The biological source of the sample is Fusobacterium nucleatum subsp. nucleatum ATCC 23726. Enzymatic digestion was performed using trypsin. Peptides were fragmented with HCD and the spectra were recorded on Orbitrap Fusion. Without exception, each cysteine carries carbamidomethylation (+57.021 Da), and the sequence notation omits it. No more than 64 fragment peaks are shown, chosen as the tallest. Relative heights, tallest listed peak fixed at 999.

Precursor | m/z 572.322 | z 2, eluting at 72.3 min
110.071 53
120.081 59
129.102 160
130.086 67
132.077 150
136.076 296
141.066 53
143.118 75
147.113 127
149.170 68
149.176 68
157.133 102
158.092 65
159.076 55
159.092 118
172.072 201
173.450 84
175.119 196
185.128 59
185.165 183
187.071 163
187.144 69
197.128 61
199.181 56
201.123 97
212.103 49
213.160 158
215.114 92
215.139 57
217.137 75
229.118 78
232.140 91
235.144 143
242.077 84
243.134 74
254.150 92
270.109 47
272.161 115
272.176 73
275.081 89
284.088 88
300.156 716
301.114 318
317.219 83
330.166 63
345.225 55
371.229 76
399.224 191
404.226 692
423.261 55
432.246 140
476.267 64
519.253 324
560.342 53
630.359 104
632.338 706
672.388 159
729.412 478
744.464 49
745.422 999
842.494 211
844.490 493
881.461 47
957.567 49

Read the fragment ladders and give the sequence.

The uncharged mass of the precursor at m/z 572.322 (2+) is 1142.629 Da.

Starting from water plus a proton (19.018), the y series reads from the C-terminus:
y1 175.119: +156.101 = R
y2 232.140: +57.021 = G
y4 404.226: +172.086 = a gap that may be A + T (this step gives no order)
y5 519.253: +115.027 = D
y6 632.338: +113.085 = L/I
y7 745.422: +113.084 = L/I
y8 844.490: +99.068 = V
y9 957.567: +113.077 = L/I
MH+ exceeds the last y ion by 186.07, corresponding to a gap that may be W, or A + D, or E + G (this step gives no order)

b ions, from the N-terminus, starting at a proton (1.007):
b? 187.071: +186.064 = a gap that may be W, or A + D, or E + G (this step gives no order)
b? 300.156: +113.085 = L/I
b? 399.224: +99.068 = V

That gives <gap 186.064>LVLLD<gap 172.086>GR; these steps do not settle the rest. L stands for leucine or isoleucine, which have the same mass.

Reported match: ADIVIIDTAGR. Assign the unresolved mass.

- AD: calculated 186.064, observed 186.064
- TA: calculated 172.085, observed 172.086
The whole peptide comes to 1142.630 Da, against 1142.629 measured.

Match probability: 0.99
Fragment assignments:
* 175.119 = y1
* 232.140 = y2
* 404.226 = y4
* 519.253 = y5
* 632.338 = y6
* 745.422 = y7
* 844.490 = y8
* 957.567 = y9
* 187.071 = b2
* 300.156 = b3
* 399.224 = b4
* 158.092 = y1-NH3
* 215.114 = y2-NH3
* 159.076 = a2
* 272.161 = a3
* 371.229 = a4
* 185.165 = int IV-CO
* 201.123 = int DI-CO
* 213.160 = int IV
* 229.118 = int DI
* 330.166 = int IDT